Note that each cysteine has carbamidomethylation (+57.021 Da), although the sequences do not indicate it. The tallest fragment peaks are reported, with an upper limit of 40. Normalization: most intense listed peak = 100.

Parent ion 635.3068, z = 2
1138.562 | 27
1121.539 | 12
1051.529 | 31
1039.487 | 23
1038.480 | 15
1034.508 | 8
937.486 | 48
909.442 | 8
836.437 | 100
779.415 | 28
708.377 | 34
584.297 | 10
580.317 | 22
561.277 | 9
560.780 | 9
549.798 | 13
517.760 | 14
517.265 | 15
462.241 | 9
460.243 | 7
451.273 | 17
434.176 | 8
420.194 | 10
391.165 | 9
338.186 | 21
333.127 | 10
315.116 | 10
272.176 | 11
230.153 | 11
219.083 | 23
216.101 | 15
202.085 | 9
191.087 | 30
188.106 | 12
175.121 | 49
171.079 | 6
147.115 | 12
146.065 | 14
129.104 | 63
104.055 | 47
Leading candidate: MSNTGAQELYR
Match confidence: 99%
Other possibilities: none close
Modified residues: none; Monoisotopic mass: 1268.5819 Da; Share of listed intensity explained: 74%; Cleavages seen: 10 of 10; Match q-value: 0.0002; Species: Carnobacterium maltaromaticum
Fragment ions:
1138.562 | 27 = y_10
1121.539 | 12 = y_10-NH3
1051.529 | 31 = y_9
1039.487 | 23 = n/a
1038.480 | 15 = n/a
1034.508 | 8 = y_9-NH3
937.486 | 48 = y_8
909.442 | 8 = n/a
836.437 | 100 = y_7
779.415 | 28 = y_6
708.377 | 34 = y_5
584.297 | 10 = n/a
580.317 | 22 = y_4
561.277 | 9 = y_10-NH3^2+
560.780 | 9 = y_10-H2O^2+
549.798 | 13 = n/a
517.760 | 14 = y_9-NH3^2+
517.265 | 15 = y_9-H2O^2+
462.241 | 9 = n/a
460.243 | 7 = y_8-H2O^2+
451.273 | 17 = y_3
434.176 | 8 = b_4
420.194 | 10 = n/a
391.165 | 9 = n/a
338.186 | 21 = y_2
333.127 | 10 = b_3
315.116 | 10 = b_3-H2O
272.176 | 11 = n/a
230.153 | 11 = n/a
219.083 | 23 = b_2
216.101 | 15 = internal NT
202.085 | 9 = internal SN
191.087 | 30 = a_2
188.106 | 12 = internal NT-CO
175.121 | 49 = y_1
171.079 | 6 = n/a
147.115 | 12 = n/a
146.065 | 14 = n/a
129.104 | 63 = n/a
104.055 | 47 = immonium M

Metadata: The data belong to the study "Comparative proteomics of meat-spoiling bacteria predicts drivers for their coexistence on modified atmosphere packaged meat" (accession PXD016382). Sample details: material: bacterial cells; medium: meat simulation medium; time: exponential growth phase. Protease for the digest: trypsin. Which instrument and fragmentation? Q Exactive HF-X and HCD.